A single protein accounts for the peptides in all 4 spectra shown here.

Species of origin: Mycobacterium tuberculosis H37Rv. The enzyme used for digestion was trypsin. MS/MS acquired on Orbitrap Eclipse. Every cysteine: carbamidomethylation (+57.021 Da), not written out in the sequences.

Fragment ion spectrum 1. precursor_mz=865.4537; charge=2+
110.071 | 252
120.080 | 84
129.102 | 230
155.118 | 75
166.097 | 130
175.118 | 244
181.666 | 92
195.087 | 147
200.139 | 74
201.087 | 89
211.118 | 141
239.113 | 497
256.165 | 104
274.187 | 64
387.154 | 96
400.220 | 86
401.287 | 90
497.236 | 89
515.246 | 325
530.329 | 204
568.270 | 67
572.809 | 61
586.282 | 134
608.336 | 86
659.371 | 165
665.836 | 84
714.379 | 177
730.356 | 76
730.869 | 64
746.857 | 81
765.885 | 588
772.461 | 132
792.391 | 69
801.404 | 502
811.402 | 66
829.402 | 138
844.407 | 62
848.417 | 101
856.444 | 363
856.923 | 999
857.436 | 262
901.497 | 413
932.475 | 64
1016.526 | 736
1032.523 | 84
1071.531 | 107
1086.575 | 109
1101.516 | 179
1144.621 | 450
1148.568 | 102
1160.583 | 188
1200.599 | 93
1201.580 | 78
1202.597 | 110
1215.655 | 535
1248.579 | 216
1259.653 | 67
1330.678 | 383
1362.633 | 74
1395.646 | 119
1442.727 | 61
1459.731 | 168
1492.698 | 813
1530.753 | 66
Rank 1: KAAEDAKDEIEELLR (99%)
Ion assignments: 175.118 [y1+] | 200.139 [b2+] | 201.087 [int AE] | 387.154 [int AAED] | 400.220 [b4+] | 401.287 [y3+] | 497.236 [b5-H2O+] | 515.246 [b5+] | 530.329 [y4+] | 568.270 [b6-H2O+] | 572.809 [y9++] | 586.282 [b6+] | 608.336 [y10++] | 659.371 [y5+] | 665.836 [y11++] | 714.379 [b7+] | 730.356 [y12++] | 765.885 [y13++] | 772.461 [y6+] | 792.391 [y14-H2O++] | 801.404 [y14++] | 811.402 [b8-H2O+] | 829.402 [b8+] | 856.444 [parent-H2O++] | 901.497 [y7+] | 1016.526 [y8+] | 1071.531 [b10+] | 1144.621 [y9+] | 1215.655 [y10+] | 1330.678 [y11+] | 1459.731 [y12+] | 1530.753 [y13+]

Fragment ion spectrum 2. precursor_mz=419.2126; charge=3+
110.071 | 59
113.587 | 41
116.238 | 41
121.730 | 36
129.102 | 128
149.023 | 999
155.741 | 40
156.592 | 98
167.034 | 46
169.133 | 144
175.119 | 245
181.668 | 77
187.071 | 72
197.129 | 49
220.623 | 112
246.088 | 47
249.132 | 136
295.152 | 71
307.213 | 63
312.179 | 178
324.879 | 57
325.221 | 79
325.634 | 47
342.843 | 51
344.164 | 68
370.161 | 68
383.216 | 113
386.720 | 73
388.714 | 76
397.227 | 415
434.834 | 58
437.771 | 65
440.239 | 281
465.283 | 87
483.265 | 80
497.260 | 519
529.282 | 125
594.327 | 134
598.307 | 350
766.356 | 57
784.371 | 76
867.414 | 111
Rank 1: KPVM[Oxidation]GETGGAHR (99%)
Ion assignments: 110.071 [H immonium] | 156.592 [y2++] | 169.133 [int PV-CO] | 175.119 [y1+] | 187.071 [int GE] | 197.129 [int PV] | 220.623 [y4++] | 249.132 [y5++] | 295.152 [y2-NH3+] | 307.213 [b3-H2O+] | 312.179 [y2+] | 325.221 [b3+] | 344.164 [y10+++] | 383.216 [y3+] | 440.239 [y4+] | 465.283 [b5-CH4SO+] | 497.260 [y5+] | 529.282 [b5+] | 594.327 [b6-CH4SO+] | 598.307 [y6+] | 766.356 [y8-H2O+] | 784.371 [y8+] | 867.414 [y9-CH4SO+]

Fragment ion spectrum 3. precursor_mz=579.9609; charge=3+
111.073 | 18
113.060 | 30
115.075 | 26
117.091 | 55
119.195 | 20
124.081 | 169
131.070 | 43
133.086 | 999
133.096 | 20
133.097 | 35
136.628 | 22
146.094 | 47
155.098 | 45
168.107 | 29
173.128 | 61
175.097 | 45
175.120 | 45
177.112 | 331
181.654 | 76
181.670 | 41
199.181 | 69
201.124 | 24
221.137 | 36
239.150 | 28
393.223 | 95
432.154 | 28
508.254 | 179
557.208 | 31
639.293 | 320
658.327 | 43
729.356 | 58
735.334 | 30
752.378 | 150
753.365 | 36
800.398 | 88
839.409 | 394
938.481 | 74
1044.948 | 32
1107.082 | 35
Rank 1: LLQMGDAAVSLMDAFR (99%)
Ion assignments: 175.120 [y1+] | 199.181 [a2+] | 393.223 [y3+] | 432.154 [int QMGD] | 508.254 [y4+] | 639.293 [y5+] | 658.327 [b6+] | 729.356 [b7+] | 752.378 [y6+] | 800.398 [b8+] | 839.409 [y7+] | 938.481 [y8+]

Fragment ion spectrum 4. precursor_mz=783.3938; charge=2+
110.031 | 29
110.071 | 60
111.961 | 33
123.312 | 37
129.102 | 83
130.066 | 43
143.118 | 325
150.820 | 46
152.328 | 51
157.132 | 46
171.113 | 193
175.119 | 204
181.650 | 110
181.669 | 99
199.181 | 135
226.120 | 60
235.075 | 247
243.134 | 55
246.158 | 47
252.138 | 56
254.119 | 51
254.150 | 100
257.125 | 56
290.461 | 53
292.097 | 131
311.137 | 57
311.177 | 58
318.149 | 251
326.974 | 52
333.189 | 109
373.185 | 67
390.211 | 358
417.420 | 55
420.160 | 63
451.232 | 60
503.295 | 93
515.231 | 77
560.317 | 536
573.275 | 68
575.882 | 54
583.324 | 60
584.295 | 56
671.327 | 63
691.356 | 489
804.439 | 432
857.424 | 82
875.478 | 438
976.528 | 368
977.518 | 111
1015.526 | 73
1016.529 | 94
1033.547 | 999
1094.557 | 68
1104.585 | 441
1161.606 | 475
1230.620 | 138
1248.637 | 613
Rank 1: GIM[Oxidation]SGAGTALMGIGSAR (99%)
Ion assignments: 143.118 [a2+] | 171.113 [b2+] | 175.119 [y1+] | 235.075 [int M[Oxidation]S] | 246.158 [y2+] | 254.150 [b3-CH4SO+] | 292.097 [int M[Oxidation]SG] | 318.149 [b3+] | 333.189 [y3+] | 373.185 [y4-NH3+] | 390.211 [y4+] | 503.295 [y5+] | 515.231 [b6-H2O+] | 560.317 [y6+] | 691.356 [y7+] | 804.439 [y8+] | 857.424 [b10-H2O+] | 875.478 [y9+] | 976.528 [y10+] | 1016.529 [y11-NH3+] | 1033.547 [y11+] | 1104.585 [y12+] | 1161.606 [y13+] | 1230.620 [y14-H2O+] | 1248.637 [y14+]

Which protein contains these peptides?
Cell division protein FtsZ (ftsZ, P9WN95).

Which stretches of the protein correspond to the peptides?
KAAEDAKDEIEELLR (77-91), LLQMGDAAVSLMDAFR (166-181), GIMSGAGTALMGIGSAR (213-229), KPVMGETGGAHR (320-331).

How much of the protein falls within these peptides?
16%, that is 60 of 379 residues.